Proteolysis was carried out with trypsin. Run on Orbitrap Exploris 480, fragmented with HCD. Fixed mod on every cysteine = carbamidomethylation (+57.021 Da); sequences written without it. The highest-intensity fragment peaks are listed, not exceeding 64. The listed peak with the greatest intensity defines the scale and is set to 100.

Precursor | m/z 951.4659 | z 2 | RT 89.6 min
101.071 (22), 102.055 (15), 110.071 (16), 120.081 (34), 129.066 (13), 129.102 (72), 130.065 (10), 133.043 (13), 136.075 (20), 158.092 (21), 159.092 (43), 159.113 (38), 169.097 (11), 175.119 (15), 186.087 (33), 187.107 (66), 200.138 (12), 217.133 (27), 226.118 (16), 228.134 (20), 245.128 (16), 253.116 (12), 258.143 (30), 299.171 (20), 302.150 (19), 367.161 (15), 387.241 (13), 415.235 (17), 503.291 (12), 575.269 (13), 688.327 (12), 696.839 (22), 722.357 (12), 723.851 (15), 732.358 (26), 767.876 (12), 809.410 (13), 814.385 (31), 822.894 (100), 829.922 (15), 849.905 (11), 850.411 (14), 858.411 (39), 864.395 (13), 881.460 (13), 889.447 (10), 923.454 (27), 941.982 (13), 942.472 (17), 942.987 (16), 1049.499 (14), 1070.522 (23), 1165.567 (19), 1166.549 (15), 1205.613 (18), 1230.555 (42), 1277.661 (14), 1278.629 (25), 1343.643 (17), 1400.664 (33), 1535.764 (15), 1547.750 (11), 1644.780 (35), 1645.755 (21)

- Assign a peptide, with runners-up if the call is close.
    SVAPFGLCFNSNKINAY: 0.99

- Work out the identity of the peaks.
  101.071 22 unknown
102.055 15 unknown
110.071 16 unknown
120.081 34 F immonium
129.066 13 unknown
129.102 72 unknown
130.065 10 unknown
133.043 13 C(cam) immonium
136.075 20 Y immonium
158.092 21 internal-NA-28
159.092 43 unknown
159.113 38 a2
169.097 11 b2-18
175.119 15 unknown
186.087 33 internal-NA
187.107 66 b2
200.138 12 internal-IN-28
217.133 27 internal-PF-28
226.118 16 unknown
228.134 20 internal-IN
245.128 16 internal-PF
253.116 12 y2
258.143 30 b3
299.171 20 internal-INA
302.150 19 internal-PFG
367.161 15 y3
387.241 13 unknown
415.235 17 internal-VAPF
503.291 12 unknown
575.269 13 unknown
688.327 12 unknown
696.839 22 unknown
722.357 12 unknown
723.851 15 unknown
732.358 26 unknown
767.876 12 unknown
809.410 13 y7
814.385 31 b8-18
822.894 100 y14(2+)
829.922 15 unknown
849.905 11 y15-17(2+)
850.411 14 y15-17(2+) isotope
858.411 39 y15(2+)
864.395 13 unknown
881.460 13 unknown
889.447 10 unknown
923.454 27 y8
941.982 13 unknown
942.472 17 unknown
942.987 16 unknown
1049.499 14 unknown
1070.522 23 y9
1165.567 19 unknown
1166.549 15 unknown
1205.613 18 unknown
1230.555 42 y10
1277.661 14 unknown
1278.629 25 unknown
1343.643 17 y11
1400.664 33 y12
1535.764 15 b14
1547.750 11 unknown
1644.780 35 y14
1645.755 21 unknown